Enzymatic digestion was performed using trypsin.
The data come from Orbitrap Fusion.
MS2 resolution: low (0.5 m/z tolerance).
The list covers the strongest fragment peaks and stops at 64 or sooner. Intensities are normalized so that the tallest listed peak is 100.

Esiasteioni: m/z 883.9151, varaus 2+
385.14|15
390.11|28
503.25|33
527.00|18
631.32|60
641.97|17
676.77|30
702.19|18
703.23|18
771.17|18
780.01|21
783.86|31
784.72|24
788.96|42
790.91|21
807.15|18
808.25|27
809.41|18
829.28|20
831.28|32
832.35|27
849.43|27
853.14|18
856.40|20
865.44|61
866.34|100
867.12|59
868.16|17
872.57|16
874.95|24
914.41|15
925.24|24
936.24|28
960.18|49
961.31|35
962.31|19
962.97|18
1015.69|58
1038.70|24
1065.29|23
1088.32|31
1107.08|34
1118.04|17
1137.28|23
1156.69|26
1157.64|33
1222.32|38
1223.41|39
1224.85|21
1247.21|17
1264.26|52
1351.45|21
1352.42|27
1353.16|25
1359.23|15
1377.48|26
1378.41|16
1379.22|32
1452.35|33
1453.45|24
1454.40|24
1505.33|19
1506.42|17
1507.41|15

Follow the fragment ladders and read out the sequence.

The neutral mass calculated from the precursor m/z 883.9151 and charge 2+ is 1765.816 Da.

y series, reading in from the C-terminus, initial value water plus a proton (19.018):
y ion 390.11: +371.09 = an unassigned stretch
y ion 503.25: +113.14 = L/I
y ion 631.32: +128.07 = K/Q
y ion 702.19: +70.87 = A
y ion 831.28: +129.09 = E
y ion 960.18: +128.90 = E
y ion 1107.08: +146.90 = F
y ion 1222.32: +115.24 = D
y ion 1351.45: +129.13 = E
y ion 1452.35: +100.90 = T
Mass difference, last y ion to MH+: 314.47 = possibly K/Q + W

b ladder, read from the N-terminal end, beginning with a proton (1.007):
b ion 807.15: +806.14 = an unassigned stretch
b ion 936.24: +129.09 = E
b ion 1065.29: +129.05 = E
b ion 1264.26: +198.97 = possibly A + K/Q
b ion 1377.48: +113.22 = L/I
b ion 1505.33: +127.85 = K/Q
Delta mass, final b ion to full peptide (MH+ minus water): 243.48 = possibly D + K/Q, or E + N, or G + W, or R + S

What the steps support is [314.47]TEDFEEA(K/Q)L(K/Q)[243.48]; they leave the rest open. Each L may be isoleucine.

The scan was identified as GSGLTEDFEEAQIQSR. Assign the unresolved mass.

314.47 = GSGL (calculated 314.159)
243.48 = SR (calculated 243.133)
Its calculated mass is 1765.812 Da, and the precursor gives 1765.816.

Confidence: 0.99
Identified fragments:
ion	m/z
y3	390.11
y4	503.25
b6-H2O	527.00
y5	631.32
b7-H2O	641.97
y6	702.19
b8	807.15
y7	831.28
prec-H2O++	874.95
b9	936.24
y8	960.18
y8 M+1	961.31
b10	1065.29
y9	1107.08
y10	1222.32
b12-NH3	1247.21
b12	1264.26
y11	1351.45
b13	1377.48
b13 M+1	1378.41
y12	1452.35
y12 M+1	1453.45
b14	1505.33
b14 M+1	1506.42